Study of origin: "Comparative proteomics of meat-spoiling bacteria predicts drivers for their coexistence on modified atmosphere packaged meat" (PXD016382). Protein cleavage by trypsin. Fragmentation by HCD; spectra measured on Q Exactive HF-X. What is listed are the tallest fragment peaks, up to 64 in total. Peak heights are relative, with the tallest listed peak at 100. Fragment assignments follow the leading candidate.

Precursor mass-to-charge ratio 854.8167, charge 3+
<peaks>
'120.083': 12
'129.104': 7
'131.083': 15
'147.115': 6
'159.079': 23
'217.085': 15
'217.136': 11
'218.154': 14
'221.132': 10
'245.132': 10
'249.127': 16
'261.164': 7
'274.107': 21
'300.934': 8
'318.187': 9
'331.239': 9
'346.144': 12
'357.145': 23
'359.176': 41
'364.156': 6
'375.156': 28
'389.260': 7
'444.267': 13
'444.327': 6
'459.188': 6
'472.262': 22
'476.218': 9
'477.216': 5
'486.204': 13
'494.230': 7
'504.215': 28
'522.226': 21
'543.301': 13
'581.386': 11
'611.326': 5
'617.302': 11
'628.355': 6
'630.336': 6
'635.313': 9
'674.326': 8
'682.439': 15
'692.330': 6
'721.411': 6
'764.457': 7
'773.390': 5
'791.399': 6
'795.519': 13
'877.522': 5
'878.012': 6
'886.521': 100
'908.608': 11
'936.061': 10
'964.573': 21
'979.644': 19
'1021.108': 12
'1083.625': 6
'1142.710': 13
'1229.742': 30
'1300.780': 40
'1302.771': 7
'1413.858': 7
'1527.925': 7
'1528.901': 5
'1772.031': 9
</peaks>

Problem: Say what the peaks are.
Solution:
147.115  y1 +K
218.154  y2 +A
331.239  y3 +I
444.327  y4 +L
581.386  y5 +H
682.439  y6 +T
795.519  y7 +L
908.608  y8 +L
979.644  y9 +A
1142.710  y10 +Y
1229.742  y11 +S
1300.780  y12 +A
1413.858  y13 +I
1527.925  y14 +N
764.457  y14++
1772.031  y16 +PF
886.521  y16++
936.061  y17++ +V
964.573  y18++ +G
1021.108  y19++ +L
159.079  b2 +SA
274.107  b3 +D
375.156  b4 +T
522.226  b5 +F
635.313  b6 +L
692.330  b7 +G
791.399  b8 +V
129.104  y1-H2O
389.260  y7-H2O++
877.522  y16-H2O++
878.012  y16-NH3++
357.145  b4-H2O
504.215  b5-H2O
617.302  b6-H2O
674.326  b7-H2O
773.390  b8-H2O
131.083  a2
494.230  a5
217.085  DT internal
217.136  PF-CO internal
221.132  TF-CO internal
245.132  PF internal
249.127  TF internal
261.164  FL internal
318.187  FLG internal
346.144  DTF-H2O internal
359.176  PFN internal
364.156  DTF internal
472.262  PFNI internal
543.301  PFNIA internal
630.336  PFNIAS internal
120.083  Imm-F

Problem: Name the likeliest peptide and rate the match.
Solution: SADTFLGVPFNIASYALLTHLIAK
Conf.: confident, 99%

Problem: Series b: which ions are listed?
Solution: b2, b3, b4, b5, b6, b7 and b8.